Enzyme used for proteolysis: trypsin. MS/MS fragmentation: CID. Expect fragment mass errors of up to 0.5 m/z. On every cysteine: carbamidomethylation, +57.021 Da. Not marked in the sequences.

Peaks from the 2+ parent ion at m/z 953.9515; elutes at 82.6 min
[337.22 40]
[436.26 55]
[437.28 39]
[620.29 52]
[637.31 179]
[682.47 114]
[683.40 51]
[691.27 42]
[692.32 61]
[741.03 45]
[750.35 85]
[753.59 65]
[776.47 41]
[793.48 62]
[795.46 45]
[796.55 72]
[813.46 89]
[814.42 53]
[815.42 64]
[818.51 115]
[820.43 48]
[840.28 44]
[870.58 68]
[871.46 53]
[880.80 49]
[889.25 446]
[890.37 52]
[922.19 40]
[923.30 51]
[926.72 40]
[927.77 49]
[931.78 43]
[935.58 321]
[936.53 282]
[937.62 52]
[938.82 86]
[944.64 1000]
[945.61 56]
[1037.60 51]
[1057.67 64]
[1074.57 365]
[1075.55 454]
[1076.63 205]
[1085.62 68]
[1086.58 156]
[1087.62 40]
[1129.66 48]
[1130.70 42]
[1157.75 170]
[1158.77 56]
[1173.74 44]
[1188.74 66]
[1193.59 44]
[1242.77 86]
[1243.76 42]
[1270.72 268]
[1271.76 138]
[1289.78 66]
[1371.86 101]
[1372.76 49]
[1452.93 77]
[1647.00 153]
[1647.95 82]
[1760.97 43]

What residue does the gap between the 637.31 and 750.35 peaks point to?
The gap is 113.04, which matches leucine or isoleucine (L/I), residue mass 113.08.

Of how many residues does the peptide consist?
Peptide length = 16 residues.

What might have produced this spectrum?
RLASPSEETWITCDNK [secure, 99%]

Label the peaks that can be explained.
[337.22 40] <?>
[436.26 55] <?>
[437.28 39] <?>
[620.29 52] <y5-NH3>
[637.31 179] <y5>
[682.47 114] <?>
[683.40 51] <?>
[691.27 42] <?>
[692.32 61] <?>
[741.03 45] <?>
[750.35 85] <y6>
[753.59 65] <?>
[776.47 41] <?>
[793.48 62] <?>
[795.46 45] <?>
[796.55 72] <?>
[813.46 89] <?>
[814.42 53] <?>
[815.42 64] <?>
[818.51 115] <?>
[820.43 48] <?>
[840.28 44] <?>
[870.58 68] <b8>
[871.46 53] <?>
[880.80 49] <?>
[889.25 446] <?>
[890.37 52] <?>
[922.19 40] <?>
[923.30 51] <?>
[926.72 40] <?>
[927.77 49] <?>
[931.78 43] <?>
[935.58 321] <?>
[936.53 282] <?>
[937.62 52] <?>
[938.82 86] <?>
[944.64 1000] <precursor-H2O(2+)>
[945.61 56] <?>
[1037.60 51] <y8>
[1057.67 64] <?>
[1074.57 365] <?>
[1075.55 454] <?>
[1076.63 205] <?>
[1085.62 68] <?>
[1086.58 156] <?>
[1087.62 40] <?>
[1129.66 48] <a10>
[1130.70 42] <?>
[1157.75 170] <b10>
[1158.77 56] <b10 13C>
[1173.74 44] <?>
[1188.74 66] <?>
[1193.59 44] <?>
[1242.77 86] <a11>
[1243.76 42] <?>
[1270.72 268] <b11>
[1271.76 138] <b11 13C>
[1289.78 66] <?>
[1371.86 101] <b12>
[1372.76 49] <b12 13C>
[1452.93 77] <?>
[1647.00 153] <b14>
[1647.95 82] <b14 13C>
[1760.97 43] <b15>

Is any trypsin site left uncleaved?
Missed cleavage count: 1; located after R1.

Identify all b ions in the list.
b8, b10, b11, b12, b14 and b15.

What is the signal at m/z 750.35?
That's y6 at m/z 750.35, in other words the last 6 residues (ITCDNK), charge 1+.